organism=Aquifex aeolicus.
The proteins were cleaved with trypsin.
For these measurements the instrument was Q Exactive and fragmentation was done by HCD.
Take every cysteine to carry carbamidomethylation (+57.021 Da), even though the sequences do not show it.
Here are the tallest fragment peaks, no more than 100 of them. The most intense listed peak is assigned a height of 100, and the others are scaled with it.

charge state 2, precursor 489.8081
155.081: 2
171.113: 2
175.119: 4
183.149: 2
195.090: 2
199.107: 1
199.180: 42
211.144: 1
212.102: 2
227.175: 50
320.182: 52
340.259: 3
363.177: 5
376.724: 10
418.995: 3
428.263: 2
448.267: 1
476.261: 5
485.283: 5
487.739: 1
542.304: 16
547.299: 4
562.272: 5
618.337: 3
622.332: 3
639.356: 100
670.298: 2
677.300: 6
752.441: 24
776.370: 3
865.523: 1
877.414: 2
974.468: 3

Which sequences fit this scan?
LILPGGPGVR
Match confidence: very high, 99%

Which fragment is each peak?
175.119 (y1), 428.263 (y4), 485.283 (y5), 542.304 (y6), 639.356 (y7), 320.182 (y7^2+), 752.441 (y8), 376.724 (y8^2+), 865.523 (y9), 227.175 (b2), 340.259 (b3), 622.332 (y7-NH3), 199.180 (a2), 155.081 (int PG), 183.149 (int LP-CO), 211.144 (int LP), 212.102 (int PGG)

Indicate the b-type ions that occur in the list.
b2 and b3.

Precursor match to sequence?
A theoretical m/z of 489.8084 puts the error at -0.6 ppm.

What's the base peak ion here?
m/z 639.356 is identified as y7, representing the last 7 residues (PGGPGVR), charge 1+.

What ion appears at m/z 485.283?
Identity of m/z 485.283: y5 - the last 5 residues (GPGVR), charge 1+.